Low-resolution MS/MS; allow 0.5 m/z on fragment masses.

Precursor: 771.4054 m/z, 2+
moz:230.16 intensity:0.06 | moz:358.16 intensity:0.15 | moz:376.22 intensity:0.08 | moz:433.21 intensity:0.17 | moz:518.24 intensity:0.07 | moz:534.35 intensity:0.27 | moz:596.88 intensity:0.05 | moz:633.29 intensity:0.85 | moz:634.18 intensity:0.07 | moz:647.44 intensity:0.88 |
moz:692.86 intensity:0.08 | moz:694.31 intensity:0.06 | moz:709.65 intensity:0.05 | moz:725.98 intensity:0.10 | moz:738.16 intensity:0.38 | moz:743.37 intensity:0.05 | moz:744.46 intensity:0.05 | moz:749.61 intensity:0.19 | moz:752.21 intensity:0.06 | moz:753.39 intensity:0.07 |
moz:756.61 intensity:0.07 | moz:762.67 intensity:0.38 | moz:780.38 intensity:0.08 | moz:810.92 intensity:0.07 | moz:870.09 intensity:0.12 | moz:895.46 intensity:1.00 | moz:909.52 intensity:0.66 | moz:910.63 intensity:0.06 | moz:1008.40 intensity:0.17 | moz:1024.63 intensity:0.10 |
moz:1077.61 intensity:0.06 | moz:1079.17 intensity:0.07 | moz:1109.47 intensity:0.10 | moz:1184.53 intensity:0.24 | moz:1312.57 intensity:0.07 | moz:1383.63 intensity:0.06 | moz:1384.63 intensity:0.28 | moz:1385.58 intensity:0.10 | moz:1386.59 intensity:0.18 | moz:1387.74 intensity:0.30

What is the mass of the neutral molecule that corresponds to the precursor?
Multiplying (m/z − 1.00728) by 2 gives a neutral mass of 1540.796 Da.

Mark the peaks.
376.22 -> y1 +K(+229.16) | 433.21 -> y2 +G | 534.35 -> y3 +T | 647.44 -> y4 +I | 909.52 -> y6 +FD | 1024.63 -> y7 +D | 1184.53 -> y8 +C(+57.02) | 358.16 -> b1 +(+229.16)-Q | 518.24 -> b2 +C(+57.02) | 633.29 -> b3 +D | 780.38 -> b4 +F | 895.46 -> b5 +D | 1008.40 -> b6 +I | 1109.47 -> b7 +T | 762.67 -> precursor-H2O++ | 634.18 -> b3 13C | 910.63 -> y6 13C

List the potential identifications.
(+229.16)-QC(+57.02)DFDITGK(+229.16), 0.99

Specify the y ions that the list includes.
y1, y2, y3, y4, y6, y7 and y8.

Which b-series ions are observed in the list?
b1, b2, b3, b4, b5, b6 and b7.